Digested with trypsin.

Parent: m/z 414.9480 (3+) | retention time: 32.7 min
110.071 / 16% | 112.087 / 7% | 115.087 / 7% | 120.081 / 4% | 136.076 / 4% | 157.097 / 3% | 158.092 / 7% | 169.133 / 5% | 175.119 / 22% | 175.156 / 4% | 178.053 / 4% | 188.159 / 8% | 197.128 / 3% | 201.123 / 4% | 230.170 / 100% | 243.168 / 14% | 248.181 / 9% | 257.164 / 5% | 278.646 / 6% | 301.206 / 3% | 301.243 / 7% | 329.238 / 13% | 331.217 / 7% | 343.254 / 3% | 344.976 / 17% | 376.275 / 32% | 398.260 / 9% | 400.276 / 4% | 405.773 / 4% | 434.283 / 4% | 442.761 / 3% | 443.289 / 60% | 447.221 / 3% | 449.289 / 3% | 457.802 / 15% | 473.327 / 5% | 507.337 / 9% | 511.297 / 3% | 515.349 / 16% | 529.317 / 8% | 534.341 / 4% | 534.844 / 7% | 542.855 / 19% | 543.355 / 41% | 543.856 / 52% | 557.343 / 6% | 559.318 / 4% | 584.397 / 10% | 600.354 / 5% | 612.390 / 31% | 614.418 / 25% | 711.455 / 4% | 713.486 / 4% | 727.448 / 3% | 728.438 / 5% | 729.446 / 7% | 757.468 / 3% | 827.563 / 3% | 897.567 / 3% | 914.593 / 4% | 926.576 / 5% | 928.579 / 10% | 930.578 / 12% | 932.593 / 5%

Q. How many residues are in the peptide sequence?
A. The peptide has 7 residues.

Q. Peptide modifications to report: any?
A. Yes. What should be reported: a TMT 6/10/11-plex tag on the N-terminus and a TMT 6/10/11-plex tag on K7.

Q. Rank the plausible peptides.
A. [TMT6plex]-VSPVVRK[TMT6plex] - 95%

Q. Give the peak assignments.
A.
immonium R-NH3 112.09
cleaved tag 230.17
a1 301.24
b1 329.24
y1 376.28
b2-H2O 398.26
y5-NH3^2 405.77
b6^2 434.28
y6-NH3^2 449.29
y6^2 457.80
y2-NH3 515.35
a4 584.40
b4 612.39
y3-NH3 614.42
b5 711.46
y4-NH3 713.49
y5 827.56
y6-NH3 897.57
y6 914.59

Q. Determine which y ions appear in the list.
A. y1, y5 and y6.

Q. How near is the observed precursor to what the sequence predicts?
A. That is an error of -0.3 ppm, since the calculated m/z is 414.9481.

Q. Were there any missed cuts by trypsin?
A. 1, namely after R6.

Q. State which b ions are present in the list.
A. b1, b4, b5 and b6.